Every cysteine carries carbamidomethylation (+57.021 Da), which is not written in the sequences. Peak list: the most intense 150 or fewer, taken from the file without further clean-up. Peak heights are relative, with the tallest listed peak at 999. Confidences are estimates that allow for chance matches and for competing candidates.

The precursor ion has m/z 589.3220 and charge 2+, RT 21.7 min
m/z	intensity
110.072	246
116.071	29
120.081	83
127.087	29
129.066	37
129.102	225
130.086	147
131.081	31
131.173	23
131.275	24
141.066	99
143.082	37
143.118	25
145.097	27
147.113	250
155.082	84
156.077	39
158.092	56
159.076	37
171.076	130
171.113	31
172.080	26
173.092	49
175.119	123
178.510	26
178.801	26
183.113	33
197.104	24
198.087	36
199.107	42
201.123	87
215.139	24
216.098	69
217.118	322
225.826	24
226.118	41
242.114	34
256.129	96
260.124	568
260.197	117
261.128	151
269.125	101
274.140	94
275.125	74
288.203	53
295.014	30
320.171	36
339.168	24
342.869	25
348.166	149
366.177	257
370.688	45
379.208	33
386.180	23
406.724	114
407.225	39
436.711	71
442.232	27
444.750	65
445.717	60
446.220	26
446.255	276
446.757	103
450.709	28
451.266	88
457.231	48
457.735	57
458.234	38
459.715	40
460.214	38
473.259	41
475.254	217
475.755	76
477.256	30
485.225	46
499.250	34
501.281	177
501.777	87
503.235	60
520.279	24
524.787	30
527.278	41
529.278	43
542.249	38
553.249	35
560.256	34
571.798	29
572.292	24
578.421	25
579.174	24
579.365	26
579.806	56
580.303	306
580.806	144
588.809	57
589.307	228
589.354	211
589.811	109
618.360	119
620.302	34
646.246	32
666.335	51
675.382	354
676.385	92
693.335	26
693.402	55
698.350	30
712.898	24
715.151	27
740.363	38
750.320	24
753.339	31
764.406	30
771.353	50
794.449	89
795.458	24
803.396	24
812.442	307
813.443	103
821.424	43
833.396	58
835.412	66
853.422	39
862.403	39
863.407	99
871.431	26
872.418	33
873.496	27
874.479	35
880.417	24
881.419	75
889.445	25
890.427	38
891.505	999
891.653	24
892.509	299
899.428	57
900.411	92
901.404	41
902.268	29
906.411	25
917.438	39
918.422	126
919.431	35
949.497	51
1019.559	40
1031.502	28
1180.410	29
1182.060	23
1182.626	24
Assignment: ASQPTK[GG]YIR (prob. 99%)
Mods: a diglycine remnant of ubiquitin on K6
Molecular formula: C51H84N16O16
Theoretical neutral mass: 1176.6251 Da
Error: +3.7 ppm
Intensity explained: 26%
Backbone bonds with an ion: 7 of 8
Protein: Coatomer subunit gamma (A0A0F7SHC2)
Species: Phaffia rhodozyma
Observed mass: 1176.629 Da
Order not shown by the fragments: A1-S2
What each peak is: y6 = 891.51, y6 iso1 = 892.51, y6(2+) = 446.26, b4-H2O = 366.18, y7-H2O(2+) = 501.28, y1 = 175.12, y6(2+) iso1 = 446.76, b3-H2O = 269.13, b2-H2O = 141.07, y5 = 794.45, y3 = 451.27, b7-H2O(2+) = 436.71, b7(2+) = 445.72, y1-NH3 = 158.09, y4 = 693.40, y2 = 288.20, y7 = 1019.56, b7 = 890.43, b2 = 159.08, y6-NH3 = 874.48, b7-H2O = 872.42, a2 = 131.08, y6-H2O = 873.50, b7(2+) iso1 = 446.22, y5 iso1 = 795.46

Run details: In terms of species, the sample is from Phaffia rhodozyma. Conditions of this sample: strain: CBS 6938; genotype: wild type; material: cells; time: 12 h culture; extract: K-ε-GG ubiquitin remnant peptide enrichment. Proteins were subjected to digestion with trypsin. Tandem mass spectra were obtained on Q Exactive HF-X by means of HCD fragmentation.